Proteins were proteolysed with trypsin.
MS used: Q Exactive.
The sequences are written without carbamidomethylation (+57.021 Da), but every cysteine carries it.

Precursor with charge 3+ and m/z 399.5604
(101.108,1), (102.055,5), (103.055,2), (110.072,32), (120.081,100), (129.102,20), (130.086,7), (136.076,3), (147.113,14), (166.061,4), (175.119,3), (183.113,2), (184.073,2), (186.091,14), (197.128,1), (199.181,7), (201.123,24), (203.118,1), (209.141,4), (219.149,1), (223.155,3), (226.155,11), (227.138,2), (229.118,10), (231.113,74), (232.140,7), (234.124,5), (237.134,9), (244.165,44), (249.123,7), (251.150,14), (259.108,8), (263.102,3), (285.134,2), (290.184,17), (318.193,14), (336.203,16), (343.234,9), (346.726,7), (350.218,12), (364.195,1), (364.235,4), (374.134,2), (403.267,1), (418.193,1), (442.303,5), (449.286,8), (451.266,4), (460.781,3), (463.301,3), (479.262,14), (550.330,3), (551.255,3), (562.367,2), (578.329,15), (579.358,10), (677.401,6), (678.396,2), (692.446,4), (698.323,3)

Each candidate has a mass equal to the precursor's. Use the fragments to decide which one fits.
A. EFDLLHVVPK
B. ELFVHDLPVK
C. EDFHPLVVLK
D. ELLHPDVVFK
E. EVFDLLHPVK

A, that is, EFDLLHVVPK.

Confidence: 99%
Peak identities:
* 120.081 = imm. F
* 244.165 = y2
* 110.072 = imm. H
* 201.123 = internal DL-CO
* 129.102 = y1-H2O
* 290.184 = y5++
* 336.203 = internal HVV
* 479.262 = internal DLLH
* 147.113 = y1
* 251.150 = internal LH
* 350.218 = internal LHV
* 226.155 = y2-H2O
* 579.358 = y5
* 229.118 = internal DL
* 343.234 = y3
* 237.134 = internal HV
* 259.108 = b2-H2O
* 449.286 = internal LHVV
* 346.726 = y6++
* 130.086 = y1-NH3
* 249.123 = a2
* 442.303 = y4
* 102.055 = a1
* 209.141 = internal HV-CO
* 692.446 = y6
* 364.235 = internal LLH
* 223.155 = internal LH-CO
* 460.781 = y8++
* 263.102 = internal FD
* 463.301 = internal LLHV
* 227.138 = y2-NH3
* 374.134 = b3-H2O
* 101.108 = imm. K
* 403.267 = y7++
* 197.128 = internal VP